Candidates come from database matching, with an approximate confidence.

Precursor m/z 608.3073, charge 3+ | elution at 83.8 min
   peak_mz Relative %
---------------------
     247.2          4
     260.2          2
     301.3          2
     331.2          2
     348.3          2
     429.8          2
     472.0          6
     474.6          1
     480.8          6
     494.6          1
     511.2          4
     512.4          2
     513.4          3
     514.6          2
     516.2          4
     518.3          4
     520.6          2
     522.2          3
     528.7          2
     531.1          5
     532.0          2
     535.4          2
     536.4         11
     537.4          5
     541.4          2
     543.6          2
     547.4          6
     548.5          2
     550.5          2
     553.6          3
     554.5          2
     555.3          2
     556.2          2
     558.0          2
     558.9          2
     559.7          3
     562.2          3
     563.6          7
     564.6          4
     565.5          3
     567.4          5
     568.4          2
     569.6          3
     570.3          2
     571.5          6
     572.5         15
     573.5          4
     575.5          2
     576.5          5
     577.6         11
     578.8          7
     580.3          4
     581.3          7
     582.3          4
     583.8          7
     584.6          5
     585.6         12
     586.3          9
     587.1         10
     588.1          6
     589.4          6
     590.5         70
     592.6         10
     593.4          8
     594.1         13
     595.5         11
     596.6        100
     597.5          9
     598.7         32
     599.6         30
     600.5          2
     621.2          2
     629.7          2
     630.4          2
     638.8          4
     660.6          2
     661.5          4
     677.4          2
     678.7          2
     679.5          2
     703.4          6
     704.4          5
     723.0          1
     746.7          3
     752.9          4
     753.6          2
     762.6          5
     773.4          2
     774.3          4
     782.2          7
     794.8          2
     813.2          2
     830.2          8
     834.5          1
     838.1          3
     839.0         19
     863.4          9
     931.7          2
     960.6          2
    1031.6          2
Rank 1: HYPDFNGETTNPLAIK(+6)
How sure: possible, 55%
Close rivals: something else - possible, 45%
Precursor neutral mass: 1821.900 Da
Explained peaks: y8 = 863.4, y5 = 547.4, y7 = 762.6, b6 = 774.3, y6 = 661.5, b2 = 301.3, y5 M+1 = 548.5

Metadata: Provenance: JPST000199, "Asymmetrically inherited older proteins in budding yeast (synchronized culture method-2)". Organism: Saccharomyces cerevisiae. The study seeks yeast proteins whose older copies are preferentially retained by mother cells at division, which may contribute to replicative aging. Virgin G1 cells were grown through one synchronized cycle while newly synthesized proteins were labelled with stable-isotope amino acids; mother and daughter cells were then separated and their proteomes analysed in three datasets, each fractionated. Conditions of this sample: run type: fraction series; material: daughter cells; time: one synchronized cell cycle from virgin G1 cells; fraction: 7. Proteins were proteolysed with trypsin. The mass spectrometer was LTQ Orbitrap. Fragment m/z values are accurate only to about 0.5.